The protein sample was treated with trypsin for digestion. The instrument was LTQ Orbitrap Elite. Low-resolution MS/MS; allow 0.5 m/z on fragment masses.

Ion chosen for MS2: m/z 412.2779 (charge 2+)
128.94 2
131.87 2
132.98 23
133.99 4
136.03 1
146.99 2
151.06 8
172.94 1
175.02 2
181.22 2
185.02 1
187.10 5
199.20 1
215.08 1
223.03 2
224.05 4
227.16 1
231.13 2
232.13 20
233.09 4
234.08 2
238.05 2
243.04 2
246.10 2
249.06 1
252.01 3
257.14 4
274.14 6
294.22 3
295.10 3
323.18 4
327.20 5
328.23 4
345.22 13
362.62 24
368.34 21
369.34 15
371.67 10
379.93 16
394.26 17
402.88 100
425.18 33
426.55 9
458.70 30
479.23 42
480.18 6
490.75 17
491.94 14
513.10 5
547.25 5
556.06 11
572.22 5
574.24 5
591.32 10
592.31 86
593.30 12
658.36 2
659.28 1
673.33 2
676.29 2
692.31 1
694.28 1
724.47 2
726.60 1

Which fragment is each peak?
y1 at 151.06; y3 at 295.10; y5 at 479.23; y6 at 592.31; y7 at 724.47; y7²⁺ at 362.62; b2 at 232.13; b3 at 345.22; y6-H2O at 574.24; b3-H2O at 327.20; prec-H2O²⁺ at 402.88; y5 isotope at 480.18; y6 isotope at 593.30

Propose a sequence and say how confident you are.
  VK[Label:2H(4)]LPSGSK[Label:2H(4)] 99%

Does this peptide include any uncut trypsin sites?
No site was missed.

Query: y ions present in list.
y1, y3, y5, y6 and y7.

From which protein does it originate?
Large ribosomal subunit protein uL2 (RPL8, P62917), residues 148 to 155.